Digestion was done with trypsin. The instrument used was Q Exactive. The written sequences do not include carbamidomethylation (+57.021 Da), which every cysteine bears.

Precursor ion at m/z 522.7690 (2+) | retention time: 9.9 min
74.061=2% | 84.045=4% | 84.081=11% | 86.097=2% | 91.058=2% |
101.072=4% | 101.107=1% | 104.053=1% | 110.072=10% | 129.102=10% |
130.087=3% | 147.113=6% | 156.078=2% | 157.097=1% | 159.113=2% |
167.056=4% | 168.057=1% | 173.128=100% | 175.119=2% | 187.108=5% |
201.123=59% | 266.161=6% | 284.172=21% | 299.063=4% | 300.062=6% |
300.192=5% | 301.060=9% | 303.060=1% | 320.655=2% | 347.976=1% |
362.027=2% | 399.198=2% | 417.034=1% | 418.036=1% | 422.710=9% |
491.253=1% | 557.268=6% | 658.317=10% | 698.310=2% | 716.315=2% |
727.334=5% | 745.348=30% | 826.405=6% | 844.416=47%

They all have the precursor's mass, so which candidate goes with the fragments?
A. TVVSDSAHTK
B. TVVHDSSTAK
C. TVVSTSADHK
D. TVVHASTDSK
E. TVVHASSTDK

Pick C, TVVSTSADHK. Match counts for b and y ions: 8 for A, 6 for B, 10 for C, 6 for D and 6 for E.

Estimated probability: 99%
Marked peaks:
173.128 → a2
201.123 → b2
844.416 → y8
745.348 → y7
284.172 → y2
84.081 → K-NH3 immonium
129.102 → y1-H2O
110.072 → H immonium
658.317 → y6
422.710 → y8 2+
147.113 → y1
266.161 → y2-H2O
826.405 → y8-H2O
557.268 → y5
300.192 → b3
727.334 → y7-H2O
187.108 → int VS
130.087 → y1-NH3
399.198 → y3
320.655 → y6-H2O 2+
159.113 → int VS-CO
74.061 → a1
101.107 → K immonium